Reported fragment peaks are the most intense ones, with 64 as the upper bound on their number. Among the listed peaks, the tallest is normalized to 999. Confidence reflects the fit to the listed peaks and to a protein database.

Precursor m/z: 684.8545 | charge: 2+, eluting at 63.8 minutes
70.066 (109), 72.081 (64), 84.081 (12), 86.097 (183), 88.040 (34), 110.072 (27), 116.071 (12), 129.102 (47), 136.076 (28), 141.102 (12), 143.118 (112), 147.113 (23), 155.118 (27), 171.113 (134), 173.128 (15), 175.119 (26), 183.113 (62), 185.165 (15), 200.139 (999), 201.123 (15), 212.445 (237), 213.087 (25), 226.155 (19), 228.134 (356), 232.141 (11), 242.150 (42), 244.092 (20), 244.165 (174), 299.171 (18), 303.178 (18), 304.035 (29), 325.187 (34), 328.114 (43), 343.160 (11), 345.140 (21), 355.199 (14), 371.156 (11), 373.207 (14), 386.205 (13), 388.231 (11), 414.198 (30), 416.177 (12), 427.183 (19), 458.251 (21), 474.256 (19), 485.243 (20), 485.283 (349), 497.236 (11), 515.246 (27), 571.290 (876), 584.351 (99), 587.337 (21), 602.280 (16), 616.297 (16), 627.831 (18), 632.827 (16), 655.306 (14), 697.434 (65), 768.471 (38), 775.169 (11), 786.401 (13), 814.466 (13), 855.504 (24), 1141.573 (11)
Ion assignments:
70.066: P immonium
72.081: V immonium
84.081: K-NH3 immonium
86.097: L/I immonium
88.040: D immonium
129.102: y1-H2O
147.113: y1
200.139: a2
213.087: PD internal
226.155: y2-H2O
228.134: b2
242.150: QI internal
244.165: y2
325.187: b3
328.114: PDD internal
343.160: DVQ internal
355.199: y3-H2O
373.207: y3
427.183: PDDV internal
474.256: y4
571.290: y10 2+
587.337: y5
627.831: y11 2+
814.466: y7
1141.573: y10
Best candidate: NLPDDVQITEPK (0.99)
PTMs: none | Theoretical neutral mass: 1367.6933 Da | Explained intensity: 66% | Bond coverage: 9 of 11 | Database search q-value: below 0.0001 | Taxon: Cryptococcus neoformans | Neutral mass: 1367.694 Da | Residues the ladder does not order: V6-Q7

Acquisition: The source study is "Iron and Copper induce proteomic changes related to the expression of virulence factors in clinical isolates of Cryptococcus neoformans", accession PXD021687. Biological source: Cryptococcus neoformans VNI. Experimental condition: strain: clinical isolate 2807 (VNI); material: cytoplasmic protein extract of yeast cells; medium: minimal medium. The digesting enzyme was trypsin. The mass spectrometer was Q Exactive HF.